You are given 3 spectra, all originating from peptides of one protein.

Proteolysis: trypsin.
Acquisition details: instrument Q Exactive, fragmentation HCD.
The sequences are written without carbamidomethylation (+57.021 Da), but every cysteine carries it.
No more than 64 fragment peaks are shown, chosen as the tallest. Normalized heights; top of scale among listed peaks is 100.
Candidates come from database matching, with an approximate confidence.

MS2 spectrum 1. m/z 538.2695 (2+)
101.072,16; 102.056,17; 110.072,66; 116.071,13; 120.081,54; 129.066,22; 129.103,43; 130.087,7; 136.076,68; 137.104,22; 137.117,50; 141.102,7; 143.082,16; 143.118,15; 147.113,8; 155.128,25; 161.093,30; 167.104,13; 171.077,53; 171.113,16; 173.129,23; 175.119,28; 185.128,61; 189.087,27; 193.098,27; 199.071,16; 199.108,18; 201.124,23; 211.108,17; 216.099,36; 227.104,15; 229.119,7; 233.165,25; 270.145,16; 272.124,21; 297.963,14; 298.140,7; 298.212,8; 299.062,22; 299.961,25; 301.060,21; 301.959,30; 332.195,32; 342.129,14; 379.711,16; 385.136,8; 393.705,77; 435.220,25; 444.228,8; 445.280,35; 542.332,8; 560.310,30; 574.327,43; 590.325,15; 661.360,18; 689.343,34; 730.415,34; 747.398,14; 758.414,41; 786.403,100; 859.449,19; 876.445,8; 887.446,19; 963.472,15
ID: TSTPEDFIR[+10.0083]
Posterior probability: 99%
Alternatives: none in contention
Peaks accounted for: imm E at 102.056, imm F at 120.081, a2 at 161.093, b2-H2O at 171.077, y1 at 185.128, b2 at 189.087, b3-H2O at 272.124, y2 at 298.212, int PED at 342.129, y6^2 at 393.705, y7-H2O^2 at 435.220, y7^2 at 444.228, y3 at 445.280, y4 at 560.310, y5 at 689.343, y6 at 786.403, y7 at 887.446

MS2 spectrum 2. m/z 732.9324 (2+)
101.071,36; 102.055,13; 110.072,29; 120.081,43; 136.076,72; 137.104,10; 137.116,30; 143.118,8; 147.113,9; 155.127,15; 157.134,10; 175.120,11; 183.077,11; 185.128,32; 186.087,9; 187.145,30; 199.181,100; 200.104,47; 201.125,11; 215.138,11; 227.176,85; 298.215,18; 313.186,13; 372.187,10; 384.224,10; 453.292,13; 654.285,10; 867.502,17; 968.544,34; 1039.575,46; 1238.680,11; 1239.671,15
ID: ILAQATSDLVNAIK[+8.0142]
Posterior probability: 99%
Alternatives: none in contention
Peaks accounted for: imm Q at 101.071, y1-H2O at 137.116, y1 at 155.127, int LA-CO at 157.134, int LA at 185.128, int NA at 186.087, a2 at 199.181, int AQ at 200.104, b2 at 227.176, b3 at 298.215, int LAQ at 313.186, int AQAT at 372.187, int LAQA at 384.224, y4 at 453.292, y8 at 867.502, y9 at 968.544, y10 at 1039.575, y12 at 1238.680

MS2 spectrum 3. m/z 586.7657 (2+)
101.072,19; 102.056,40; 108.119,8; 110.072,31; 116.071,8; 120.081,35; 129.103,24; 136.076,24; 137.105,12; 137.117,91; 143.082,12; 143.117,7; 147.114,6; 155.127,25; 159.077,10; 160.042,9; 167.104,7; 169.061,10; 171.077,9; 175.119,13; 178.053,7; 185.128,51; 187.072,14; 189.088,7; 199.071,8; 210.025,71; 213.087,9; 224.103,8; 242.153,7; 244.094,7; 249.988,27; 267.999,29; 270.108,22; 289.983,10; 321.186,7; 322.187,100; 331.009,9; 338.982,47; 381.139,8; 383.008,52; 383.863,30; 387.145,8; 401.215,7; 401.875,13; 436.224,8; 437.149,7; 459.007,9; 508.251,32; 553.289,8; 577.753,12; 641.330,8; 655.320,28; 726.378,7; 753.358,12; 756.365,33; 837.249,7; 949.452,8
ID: EGTETFADHR[+10.0083]
Posterior probability: 99%
Alternatives: none in contention
Peaks accounted for: a1 at 102.056, imm H at 110.072, imm F at 120.081, a2 at 159.077, b2-H2O at 169.061, y1 at 185.128, b2 at 187.072, b3-H2O at 270.108, y2 at 322.187, y4 at 508.251, y5 at 655.320, y6 at 756.365

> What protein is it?
Talin-1 (TLN1, Q9Y490, Homo sapiens).